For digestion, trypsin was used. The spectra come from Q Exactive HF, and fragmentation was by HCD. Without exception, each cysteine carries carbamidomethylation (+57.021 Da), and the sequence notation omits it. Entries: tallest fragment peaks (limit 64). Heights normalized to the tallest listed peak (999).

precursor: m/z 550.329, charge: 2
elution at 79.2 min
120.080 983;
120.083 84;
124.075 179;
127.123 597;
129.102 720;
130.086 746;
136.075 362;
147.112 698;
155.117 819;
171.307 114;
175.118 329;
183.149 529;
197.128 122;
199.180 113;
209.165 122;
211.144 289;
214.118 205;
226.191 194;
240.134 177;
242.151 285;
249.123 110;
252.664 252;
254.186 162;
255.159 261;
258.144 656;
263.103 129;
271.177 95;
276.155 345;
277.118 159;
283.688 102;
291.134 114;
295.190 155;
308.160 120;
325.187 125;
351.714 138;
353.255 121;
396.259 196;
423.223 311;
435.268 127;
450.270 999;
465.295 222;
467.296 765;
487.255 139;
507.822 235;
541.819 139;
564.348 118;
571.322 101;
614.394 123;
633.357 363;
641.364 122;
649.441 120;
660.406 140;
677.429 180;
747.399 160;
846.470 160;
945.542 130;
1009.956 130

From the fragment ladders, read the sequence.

The precursor ion at m/z 550.329 carries charge 2+, so its neutral mass is 1098.643 Da.

Here is the y series, read from the C-terminus and starting from water plus a proton (19.018):
y1 147.112: +128.094 = K
y2 276.155: +129.043 = E
y3 423.223: +147.068 = F
y5 633.357: +210.134 = a gap, perhaps L/I + P
y6 747.399: +114.042 = N
y7 846.470: +99.071 = V
y8 945.542: +99.072 = V
The whole peptide (MH+) lies 154.11 above the last y ion, matching K with the terminal +26.02

With a proton (1.007) as the starting point, the b ladder from the N-terminus reads:
b1 155.117: +154.110 = K with the terminal +26.02
b2 254.186: +99.069 = V
b3 353.255: +99.069 = V
b4 467.296: +114.041 = N
b5 564.348: +97.052 = P
b6 677.429: +113.081 = L/I
From the last b ion to the whole peptide (MH+, less water): 404.21 = an unassigned stretch

The peptide in the match is [+26.0157]-KVVNPLFEK, at 1098.644 Da by calculation. The ladders do not distinguish L from I.

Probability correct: 0.90
Annotation: b4-NH3 450.27, immonium F 120.08, b1 155.12, b4 467.30, y1-NH3 130.09, y1-H2O 129.10, y1 147.11, y2-H2O 258.14, a1 127.12, PL-CO internal 183.15, y5 633.36, y2 276.16, y3 423.22, PL internal 211.14, VN internal 214.12, a2 226.19, b6 677.43, b2 254.19, y7 846.47, y6 747.40, FE internal 277.12, b6-NH3 660.41, precursor-NH3++ 541.82, PLFE internal 487.26, y8 945.54, NPL internal 325.19, b3 353.26, a6 649.44, b5 564.35, FE-CO internal 249.12